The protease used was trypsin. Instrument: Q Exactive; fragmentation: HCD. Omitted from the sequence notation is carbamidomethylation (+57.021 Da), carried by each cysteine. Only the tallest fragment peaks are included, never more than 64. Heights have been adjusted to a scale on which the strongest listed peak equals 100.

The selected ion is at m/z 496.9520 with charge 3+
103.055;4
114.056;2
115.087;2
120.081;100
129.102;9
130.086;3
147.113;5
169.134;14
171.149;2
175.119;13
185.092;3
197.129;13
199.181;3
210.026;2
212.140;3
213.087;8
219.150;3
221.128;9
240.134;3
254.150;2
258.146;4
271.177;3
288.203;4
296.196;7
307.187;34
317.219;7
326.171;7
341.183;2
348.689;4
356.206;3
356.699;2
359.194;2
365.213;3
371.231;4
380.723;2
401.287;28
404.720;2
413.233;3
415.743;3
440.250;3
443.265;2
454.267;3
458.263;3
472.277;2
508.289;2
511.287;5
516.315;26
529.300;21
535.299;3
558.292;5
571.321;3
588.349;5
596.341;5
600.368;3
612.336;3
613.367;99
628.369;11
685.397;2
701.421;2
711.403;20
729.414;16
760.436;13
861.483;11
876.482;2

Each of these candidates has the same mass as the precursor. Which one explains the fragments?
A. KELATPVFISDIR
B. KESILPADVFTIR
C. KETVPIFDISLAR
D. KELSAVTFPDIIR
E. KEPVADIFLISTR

Option: D; peptide: KELSAVTFPDIIR.

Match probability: 99%
Assignments: 120.081 = Imm-F, 613.367 = y5, 307.187 = y5++, 401.287 = y3, 516.315 = y4, 529.300 = b5, 711.403 = b7-H2O, 729.414 = b7, 175.119 = y1, 760.436 = y6, 861.483 = y7, 628.369 = b6, 213.087 = internal-PD, 326.171 = internal-PDI, 596.341 = y5-NH3, 511.287 = b5-H2O, 258.146 = b2, 371.231 = b3, 288.203 = y2, 600.368 = a6, 365.213 = b7++, 240.134 = b2-H2O, 271.177 = y2-NH3, 185.092 = internal-PD-CO, 458.263 = b4, 356.206 = b7-H2O++, 440.250 = b4-H2O, 359.194 = internal-SAVT, 701.421 = a7, 876.482 = b8, 356.699 = b7-NH3++, 380.723 = y6++